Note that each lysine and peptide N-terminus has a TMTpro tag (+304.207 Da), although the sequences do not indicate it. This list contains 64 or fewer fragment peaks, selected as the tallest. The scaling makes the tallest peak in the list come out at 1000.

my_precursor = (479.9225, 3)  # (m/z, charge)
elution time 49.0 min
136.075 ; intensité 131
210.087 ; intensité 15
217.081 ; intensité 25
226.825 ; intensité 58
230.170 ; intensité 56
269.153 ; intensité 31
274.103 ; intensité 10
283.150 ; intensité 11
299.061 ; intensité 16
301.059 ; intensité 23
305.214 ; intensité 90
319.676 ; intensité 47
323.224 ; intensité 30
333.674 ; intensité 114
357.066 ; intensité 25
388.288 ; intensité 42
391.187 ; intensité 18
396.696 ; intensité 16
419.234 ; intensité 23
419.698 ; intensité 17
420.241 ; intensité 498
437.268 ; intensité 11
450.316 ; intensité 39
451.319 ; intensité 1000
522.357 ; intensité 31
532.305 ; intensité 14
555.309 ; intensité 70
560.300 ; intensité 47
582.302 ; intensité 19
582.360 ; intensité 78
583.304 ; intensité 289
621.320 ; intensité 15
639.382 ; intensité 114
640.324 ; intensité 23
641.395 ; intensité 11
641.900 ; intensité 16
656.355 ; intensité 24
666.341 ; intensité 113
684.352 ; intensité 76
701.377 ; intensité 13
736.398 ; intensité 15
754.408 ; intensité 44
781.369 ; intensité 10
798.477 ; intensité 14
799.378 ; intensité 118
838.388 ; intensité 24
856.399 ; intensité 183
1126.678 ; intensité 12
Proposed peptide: DYTDGMK (99%)
Modifications: only the fixed ones
Chemical formula: C50[13C]14H102N10[15N]4O20S
Mass error: -0.7 ppm
Cleavages seen: 6 of 6
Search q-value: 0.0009
Observed mass: 1436.746 Da
Fragment assignments:
* 451.319 = y1
* 420.241 = b1
* 583.304 = b2
* 856.399 = b5
* 136.075 = immonium Y
* 799.378 = b4
* 639.382 = y3
* 666.341 = b3-H2O
* 305.214 = tag ion
* 582.360 = y2
* 684.352 = b3
* 555.309 = a2
* 754.408 = y4
* 217.081 = int(TD)
* 656.355 = a3
* 838.388 = b5-H2O
* 736.398 = y4-H2O
* 274.103 = int(TDG)
* 781.369 = b4-H2O

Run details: Peptides were produced with trypsin as the protease. The instrument in this experiment was Orbitrap Fusion Lumos.